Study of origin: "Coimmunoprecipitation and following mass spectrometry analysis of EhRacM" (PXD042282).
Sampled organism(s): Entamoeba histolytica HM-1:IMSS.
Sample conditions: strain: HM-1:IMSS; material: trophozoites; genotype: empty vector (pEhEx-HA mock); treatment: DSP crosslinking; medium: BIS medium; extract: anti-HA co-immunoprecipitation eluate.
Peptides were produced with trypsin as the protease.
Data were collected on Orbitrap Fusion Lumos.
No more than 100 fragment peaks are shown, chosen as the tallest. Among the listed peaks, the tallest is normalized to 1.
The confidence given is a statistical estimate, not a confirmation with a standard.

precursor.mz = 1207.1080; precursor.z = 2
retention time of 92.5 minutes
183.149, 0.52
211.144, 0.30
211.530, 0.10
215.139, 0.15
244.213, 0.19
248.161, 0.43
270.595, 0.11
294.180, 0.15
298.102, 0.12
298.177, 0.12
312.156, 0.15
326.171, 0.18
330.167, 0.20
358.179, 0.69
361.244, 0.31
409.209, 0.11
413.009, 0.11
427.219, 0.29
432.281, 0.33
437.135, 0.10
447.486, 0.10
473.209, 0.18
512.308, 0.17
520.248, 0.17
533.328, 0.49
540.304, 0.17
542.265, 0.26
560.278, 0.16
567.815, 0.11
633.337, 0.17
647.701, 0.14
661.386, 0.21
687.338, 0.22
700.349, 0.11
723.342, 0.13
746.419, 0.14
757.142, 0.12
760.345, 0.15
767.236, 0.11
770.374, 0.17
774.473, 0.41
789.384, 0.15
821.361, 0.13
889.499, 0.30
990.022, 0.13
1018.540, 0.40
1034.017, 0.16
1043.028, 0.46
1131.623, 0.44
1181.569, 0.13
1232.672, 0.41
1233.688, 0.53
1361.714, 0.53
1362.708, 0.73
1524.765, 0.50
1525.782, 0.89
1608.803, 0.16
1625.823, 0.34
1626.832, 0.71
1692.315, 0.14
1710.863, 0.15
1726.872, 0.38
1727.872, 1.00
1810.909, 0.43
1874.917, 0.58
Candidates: {"LTDPIM(+15.99)TTYETLEDLQTALTK": 0.99}
Modifications: oxidation on M6
Precursor error: +1.4 ppm
Matched intensity: 52%
Backbone bonds with an ion: 18 of 20
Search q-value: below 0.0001
Precursor neutral mass: 2412.201 Da
Fragment annotation:
215.14	b2
248.16	y2
312.16	b3-H2O
326.17	int. DPI
330.17	b3
358.18	int. PIM(+15.99)
361.24	y3
409.21	b4-H2O
427.22	b4
432.28	y4
473.21	int. DPIM(+15.99)
512.31	a5
533.33	y5
540.30	b5
560.28	int. PIM(+15.99)TT
661.39	y6
687.34	b6
723.34	int. PIM(+15.99)TTY
770.37	b7-H2O
774.47	y7
889.50	y8
1018.54	y9
1034.02	y18-NH3 2+
1131.62	y10
1232.67	y11
1361.71	y12
1362.71	y12 13C
1524.77	y13
1608.80	y14-NH3
1625.82	y14
1726.87	y15